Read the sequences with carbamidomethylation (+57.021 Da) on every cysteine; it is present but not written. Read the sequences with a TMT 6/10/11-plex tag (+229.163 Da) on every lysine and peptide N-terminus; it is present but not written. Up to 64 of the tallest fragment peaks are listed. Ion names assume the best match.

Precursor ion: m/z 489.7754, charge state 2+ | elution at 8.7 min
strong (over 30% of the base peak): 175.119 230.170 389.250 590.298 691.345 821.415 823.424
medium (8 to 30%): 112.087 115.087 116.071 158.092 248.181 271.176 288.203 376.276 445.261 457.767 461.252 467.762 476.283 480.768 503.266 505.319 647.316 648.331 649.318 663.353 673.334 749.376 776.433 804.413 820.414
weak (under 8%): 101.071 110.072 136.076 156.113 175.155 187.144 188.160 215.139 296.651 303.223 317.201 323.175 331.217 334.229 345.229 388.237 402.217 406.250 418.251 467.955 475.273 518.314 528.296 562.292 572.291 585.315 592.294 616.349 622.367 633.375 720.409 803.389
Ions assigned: 112.087 R-NH3 immonium; 158.092 y1-NH3; 175.119 y1; 187.144 TI-CO internal; 215.139 TI internal; 230.170 intact tag; 271.176 y2-NH3; 288.203 y2; 303.223 a1; 331.217 b1; 389.250 y3; 418.251 b2; 475.273 b3; 480.768 prec-H2O^2; 572.291 b4-H2O; 590.298 b4; 648.331 y6; 663.353 a5; 673.334 b5-H2O; 691.345 b5
Call: TSGDTIR
Estimated confidence: leaning, 65%
Alternative assignments: TGDSTIR [doubtful, 20%]
The fragments do not clearly separate these candidates.
Measured neutral mass: 977.536 Da

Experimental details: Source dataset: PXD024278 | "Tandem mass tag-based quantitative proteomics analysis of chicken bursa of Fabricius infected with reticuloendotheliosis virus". Species sampled: Gallus gallus. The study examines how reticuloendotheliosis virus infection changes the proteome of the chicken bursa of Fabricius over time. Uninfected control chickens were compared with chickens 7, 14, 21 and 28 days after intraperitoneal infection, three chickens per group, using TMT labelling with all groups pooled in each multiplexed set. The sample: strain: specific-pathogen-free chicken; material: bursa of Fabricius; fraction: 5. Protein cleavage by trypsin. Fragmentation: HCD; instrument: Q Exactive Plus.